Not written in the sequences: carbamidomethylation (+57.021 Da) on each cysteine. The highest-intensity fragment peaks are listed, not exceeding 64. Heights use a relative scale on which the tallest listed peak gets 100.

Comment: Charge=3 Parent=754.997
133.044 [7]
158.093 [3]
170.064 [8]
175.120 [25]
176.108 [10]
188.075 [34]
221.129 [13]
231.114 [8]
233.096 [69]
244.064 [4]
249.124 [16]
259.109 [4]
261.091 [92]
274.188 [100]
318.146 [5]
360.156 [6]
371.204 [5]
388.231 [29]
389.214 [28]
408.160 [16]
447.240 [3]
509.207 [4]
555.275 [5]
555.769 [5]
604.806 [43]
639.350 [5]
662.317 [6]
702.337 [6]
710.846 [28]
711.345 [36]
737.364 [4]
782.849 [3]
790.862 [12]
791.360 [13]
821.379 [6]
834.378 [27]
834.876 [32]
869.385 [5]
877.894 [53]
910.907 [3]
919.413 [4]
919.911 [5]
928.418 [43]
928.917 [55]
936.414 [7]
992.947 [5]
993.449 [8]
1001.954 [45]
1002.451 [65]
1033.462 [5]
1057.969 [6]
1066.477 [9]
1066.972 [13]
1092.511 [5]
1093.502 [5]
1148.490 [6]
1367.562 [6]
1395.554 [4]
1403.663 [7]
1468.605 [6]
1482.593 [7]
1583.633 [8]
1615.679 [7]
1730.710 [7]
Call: MEFTSSCPN(+0.98)VSERSFDNVR (prob. 98%)
PTMs: deamidation on N9; Intensity explained: 83%; Backbone bonds with an ion: 14 of 18; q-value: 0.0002; Protein's organism: Homo sapiens; Measured neutral mass: 2261.969 Da
Fragment ions: 133.044 immonium C(cam); 158.093 y1-NH3+; 175.120 y1+; 221.129 internal-FT-CO; 231.114 internal-FT-H2O; 233.096 a2+; 249.124 internal-FT; 261.091 b2+; 274.188 y2+; 371.204 y3-NH3+; 388.231 y3+; 408.160 b3+; 509.207 b4+; 555.275 y9++; 604.806 y10++; 662.317 y11++; 702.337 y12-NH3++; 710.846 y12++; 711.345 y12++ isotope; 737.364 y6+; 790.862 y13++; 791.360 y13++ isotope; 834.378 y14++; 834.876 y14++ isotope; 869.385 y15-NH3++; 877.894 y15++; 919.413 y16-H2O++; 919.911 y16-NH3++; 928.418 y16++; 928.917 y16++ isotope; 992.947 y17-H2O++; 993.449 y17-NH3++; 1001.954 y17++; 1002.451 y17++ isotope; 1057.969 y18-NH3++; 1066.477 y18++; 1066.972 y18++ isotope; 1092.511 y9-NH3+; 1403.663 y12-NH3+

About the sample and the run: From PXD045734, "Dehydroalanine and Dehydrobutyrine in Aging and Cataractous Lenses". The sample was sourced from Homo sapiens. Protease used: trypsin. Precursors were fragmented using HCD; instrument: Q Exactive.